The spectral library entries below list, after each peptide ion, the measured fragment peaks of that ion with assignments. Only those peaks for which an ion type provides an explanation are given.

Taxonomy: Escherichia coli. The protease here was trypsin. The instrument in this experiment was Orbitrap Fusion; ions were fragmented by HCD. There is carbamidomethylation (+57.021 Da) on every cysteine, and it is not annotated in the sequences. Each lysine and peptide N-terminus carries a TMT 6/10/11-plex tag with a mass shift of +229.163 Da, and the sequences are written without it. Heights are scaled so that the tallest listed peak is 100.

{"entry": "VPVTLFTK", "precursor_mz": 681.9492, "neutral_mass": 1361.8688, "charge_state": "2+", "productMz": [120.080, 301.250, 329.245, 376.281, 477.329, 525.365, 624.397, 737.481, 838.528, 1034.651], "rel_int": [13.4, 61.1, 85.9, 33.5, 18.8, 8.7, 26.7, 7.5, 17.7, 100.0], "ion": ["imm. F", "a1", "b1", "y1", "y2", "b3", "y3", "y4", "y5", "y7"]}
How sure: firm

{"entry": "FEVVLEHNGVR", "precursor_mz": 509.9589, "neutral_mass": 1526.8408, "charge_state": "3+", "productMz": [110.071, 120.080, 175.118, 291.658, 331.208, 445.251, 506.286, 582.309, 605.354, 704.422, 711.351], "rel_int": [61.3, 30.3, 66.3, 32.0, 18.0, 53.2, 100.0, 49.8, 86.4, 51.3, 35.1], "ion": ["imm. H", "imm. F", "y1", "y5++", "y3", "y4", "b2", "y5", "b3", "b4", "y6"]}
How sure: firm

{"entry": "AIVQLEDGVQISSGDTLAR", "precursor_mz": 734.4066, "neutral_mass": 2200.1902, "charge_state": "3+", "productMz": [175.119, 228.134, 243.134, 284.087, 301.213, 302.098, 358.160, 386.302, 414.297, 442.278, 460.287, 513.366, 613.429, 632.336, 641.424, 719.368, 754.508, 806.399, 883.550, 919.483, 998.577, 1030.519, 1047.541, 1055.598, 1154.667], "rel_int": [31.3, 8.7, 9.3, 6.4, 18.0, 6.6, 7.2, 7.3, 40.1, 8.3, 39.9, 55.3, 6.5, 18.6, 100.0, 25.5, 37.2, 84.2, 17.9, 37.6, 21.1, 14.5, 30.4, 48.5, 14.1], "ion": ["y1", "int. VQ", "int. LE", "int. EDG-H2O", "b1", "int. EDG", "int. LED", "a2", "b2", "y4-H2O", "y4", "b3", "a4", "y6", "b4", "y7", "b5", "y8", "b6", "y9", "b7", "y10-NH3", "y10", "b8", "b9"]}
How sure: firm

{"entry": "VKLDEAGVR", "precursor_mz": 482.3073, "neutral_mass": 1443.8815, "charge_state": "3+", "productMz": [158.092, 175.119, 257.161, 301.250, 314.183, 329.245, 343.759, 400.301, 402.246, 457.814, 476.303, 513.279, 522.336, 531.289, 557.854, 558.836, 586.365, 635.900, 646.316, 759.400], "rel_int": [14.0, 45.4, 4.1, 8.8, 5.1, 9.8, 12.5, 6.7, 32.8, 84.4, 9.6, 4.1, 51.8, 46.4, 30.5, 24.2, 100.0, 10.0, 8.4, 9.4], "ion": ["y1-NH3", "y1", "y2-NH3", "a1", "y3-NH3", "b1", "b2++", "b3++", "y4", "b4++", "precursor-H2O+++", "y5-H2O", "b5++", "y5", "b6++", "y8++", "b7++", "b8++", "y6", "y7"]}
How sure: firm

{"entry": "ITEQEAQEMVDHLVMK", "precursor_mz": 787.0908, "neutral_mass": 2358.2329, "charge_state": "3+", "productMz": [110.071, 200.103, 223.155, 225.098, 240.097, 251.150, 253.093, 258.108, 315.265, 329.145, 343.260, 352.161, 366.177, 376.282, 428.770, 444.308, 465.245, 507.322, 573.350, 606.390, 673.414, 701.409, 719.474, 781.419, 802.456, 813.427, 820.896, 821.397, 830.451, 856.533, 873.493, 877.437, 877.938, 901.488, 926.971, 971.559, 1001.551, 1029.546, 1070.627, 1130.594, 1158.588, 1201.668, 1289.629, 1388.697, 1503.724], "rel_int": [39.7, 9.4, 9.2, 12.2, 4.0, 11.2, 18.7, 15.6, 11.3, 9.1, 18.5, 6.4, 11.5, 42.9, 12.4, 10.8, 6.3, 75.3, 26.1, 100.0, 4.6, 29.4, 58.9, 8.7, 7.5, 4.4, 15.9, 18.8, 52.8, 23.0, 3.9, 5.0, 8.1, 40.6, 4.0, 20.3, 4.8, 23.5, 7.5, 4.0, 36.2, 4.3, 15.6, 8.3, 27.3], "ion": ["imm. H", "int. AQ", "int. HL-CO", "int. DH-CO", "int. EQ-H2O", "int. HL", "int. DH", "int. EQ", "a1", "int. QEA", "b1", "int. VDH", "int. DHL", "y1", "y5++", "b2", "int. VDHL", "y2", "b3", "y3", "a4", "b4", "y4", "precursor-NH3+++", "a5", "b5-NH3", "b12++", "b12++ 13C", "b5", "y5", "a6", "b13++", "b13++ 13C", "b6", "b14++", "y6", "a7", "b7", "y7", "a8", "b8", "y8", "b9", "b10", "b11"]}
How sure: firm